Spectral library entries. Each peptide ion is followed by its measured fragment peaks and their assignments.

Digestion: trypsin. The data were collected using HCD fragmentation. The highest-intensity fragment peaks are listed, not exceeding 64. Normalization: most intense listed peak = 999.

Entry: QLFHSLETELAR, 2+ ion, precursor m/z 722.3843
918.4894 ... 999 y8+
713.8743 ... 863 precursor-NH3++
110.0717 ... 669 immonium H
120.0811 ... 597 immonium F
713.3787 ... 502 precursor-H2O++
1055.5479 ... 466 y9+
214.1552 ... 388 a2+
528.2781 ... 366 y9++
831.4579 ... 350 y7+
175.1191 ... 316 y1+
1202.6180 ... 312 y10+
196.1446 ... 297
224.1395 ... 292 b2-H2O+
242.1500 ... 268 b2+
718.3748 ... 237 y6+
285.1346 ... 235 internal-FH
519.2722 ... 234 y9-H2O++
129.1025 ... 229
481.2560 ... 225
136.0759 ... 220
704.8660 ... 216
589.3316 ... 213 y5+
197.1286 ... 192
509.2528 ... 163 b4-NH3+
359.2397 ... 149 y3+
371.2076 ... 146 b3-H2O+
257.1403 ... 138 internal-FH-CO
235.1073 ... 138
601.8119 ... 137 y10++
389.2177 ... 124 b3+
225.0981 ... 112 internal-HS
596.2872 ... 95 b5-NH3+
704.3749 ... 93
592.8093 ... 91 y10-H2O++
243.1325 ... 88 internal-LE
147.1128 ... 82
900.4763 ... 77 y8-H2O+
348.1934 ... 71
967.4104 ... 69
488.2815 ... 67 y4+
183.1498 ... 67
201.1238 ... 67 internal-SL
207.1122 ... 66
268.1060 ... 65
480.2737 ... 65
116.0710 ... 62
246.1515 ... 58
664.3093 ... 56
166.0614 ... 54
158.0930 ... 53 y1-NH3+
173.1285 ... 52 internal-SL-CO
568.2871 ... 51
129.0663 ... 51
691.3534 ... 50
169.1337 ... 48
880.3779 ... 48
578.2728 ... 46
101.0715 ... 46 a1+
793.3508 ... 45
211.1440 ... 45
508.2675 ... 44 b4-H2O+
130.0863 ... 44
358.1623 ... 43
357.1781 ... 41
Confidence: 99%

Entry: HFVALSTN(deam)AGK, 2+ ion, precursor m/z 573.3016
110.0717 ... 999 immonium H
143.1181 ... 654 internal-VA-CO
285.1346 ... 619 b2+
257.1399 ... 535 a2+
86.0970 ... 400 immonium L/I
715.4197 ... 348
275.1716 ... 347 y3+
703.3370 ... 281
260.0878 ... 270
147.1130 ... 244 y1+
171.1129 ... 241 internal-VA
129.1026 ... 236 y1-H2O+
366.1925 ... 227 b3-H2O+
288.2035 ... 222
861.4672 ... 214 y9+
390.1984 ... 206 y4+
714.4161 ... 180
762.4021 ... 153 y8+
130.0867 ... 142 y1-NH3+
242.0773 ... 139
358.2133 ... 134
816.4233 ... 125
578.2787 ... 123 y6+
145.0610 ... 122
167.0929 ... 119
588.3104 ... 116
84.0815 ... 114 immonium K-NH3
175.1191 ... 114
974.4951 ... 112
331.1253 ... 109
1008.5367 ... 106 y10+
455.2392 ... 102 b4+
138.0664 ... 100
887.4628 ... 93
491.2461 ... 92 y5+
120.0813 ... 87 immonium F
212.1198 ... 81
384.2014 ... 81 b3+
691.3632 ... 76 y7+
398.2069 ... 59
357.7116 ... 57
568.3220 ... 55 b5+
303.1293 ... 54
188.1028 ... 51
218.1498 ... 51
173.1284 ... 49 internal-LS-CO
317.2183 ... 48
318.1812 ... 48 internal-FVA
127.0505 ... 46
219.1489 ... 44 internal-FV-CO
171.0769 ... 43
157.1335 ... 42 internal-AL-CO
304.1616 ... 41
569.3133 ... 41
101.0714 ... 40
247.1448 ... 40 internal-FV
185.1284 ... 39 internal-AL
445.2763 ... 38
412.2555 ... 37
201.1232 ... 37 internal-LS
117.0660 ... 36
102.0554 ... 35
242.1499 ... 34
274.1020 ... 33
Confidence: 95%